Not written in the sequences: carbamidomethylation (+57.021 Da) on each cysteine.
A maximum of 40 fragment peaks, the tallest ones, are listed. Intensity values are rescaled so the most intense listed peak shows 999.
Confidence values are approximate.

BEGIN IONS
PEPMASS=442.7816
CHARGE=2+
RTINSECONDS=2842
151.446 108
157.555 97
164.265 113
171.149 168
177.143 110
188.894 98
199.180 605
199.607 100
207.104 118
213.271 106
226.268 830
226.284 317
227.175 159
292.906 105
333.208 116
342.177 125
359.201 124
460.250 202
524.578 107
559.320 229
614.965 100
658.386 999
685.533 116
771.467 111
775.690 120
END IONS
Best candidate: LIVVTPSR
Reliability: near certain, 99%
Modified residues: none | Molecular formula: C40H73N11O11 | Mass error: -0.5 ppm | Bonds covered: 5 of 7 | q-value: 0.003 | Neutral mass: 883.549 Da
Matched peaks: a2+ (199.180), b2+ (227.175), y3-NH3+ (342.177), y3+ (359.201), y4+ (460.250), y5+ (559.320), y6+ (658.386), y7+ (771.467)

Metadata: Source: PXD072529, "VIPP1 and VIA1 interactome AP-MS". Species listed for the study: Synechocystis sp. PCC 6803 and Chlamydomonas reinhardtii. The protease used was trypsin. Acquired with HCD fragmentation.